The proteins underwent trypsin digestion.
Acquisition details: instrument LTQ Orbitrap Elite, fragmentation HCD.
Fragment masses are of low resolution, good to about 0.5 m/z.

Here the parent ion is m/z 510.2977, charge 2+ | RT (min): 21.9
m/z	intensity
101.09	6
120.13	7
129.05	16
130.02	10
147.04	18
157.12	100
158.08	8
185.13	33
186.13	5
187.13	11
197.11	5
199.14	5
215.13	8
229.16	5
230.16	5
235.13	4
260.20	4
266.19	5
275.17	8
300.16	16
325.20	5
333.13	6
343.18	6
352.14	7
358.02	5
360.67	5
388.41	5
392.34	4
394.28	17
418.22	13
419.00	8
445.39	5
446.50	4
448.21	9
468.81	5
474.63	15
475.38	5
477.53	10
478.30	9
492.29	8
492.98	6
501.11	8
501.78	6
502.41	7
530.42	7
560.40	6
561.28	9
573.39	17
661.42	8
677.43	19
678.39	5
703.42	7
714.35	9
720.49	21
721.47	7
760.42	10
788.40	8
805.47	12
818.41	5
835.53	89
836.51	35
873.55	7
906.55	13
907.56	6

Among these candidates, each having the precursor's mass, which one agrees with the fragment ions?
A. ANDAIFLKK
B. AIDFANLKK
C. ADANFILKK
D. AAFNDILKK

Answer: B
Matches among the b and y ions: 9 for A, 13 for B, 8 for C and 6 for D.

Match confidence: 0.99
Peak annotations:
m/z 120.13: imm. F
m/z 129.05: y1-H2O+
m/z 147.04: y1+
m/z 157.12: a2+
m/z 185.13: b2+
m/z 275.17: y2+
m/z 300.16: b3+
m/z 388.41: y3+
m/z 418.22: y7++
m/z 502.41: y4+
m/z 573.39: y5+
m/z 703.42: y6-NH3+
m/z 720.49: y6+
m/z 721.47: y6+ isotope
m/z 818.41: y7-NH3+
m/z 835.53: y7+
m/z 836.51: y7+ isotope
m/z 873.55: b8+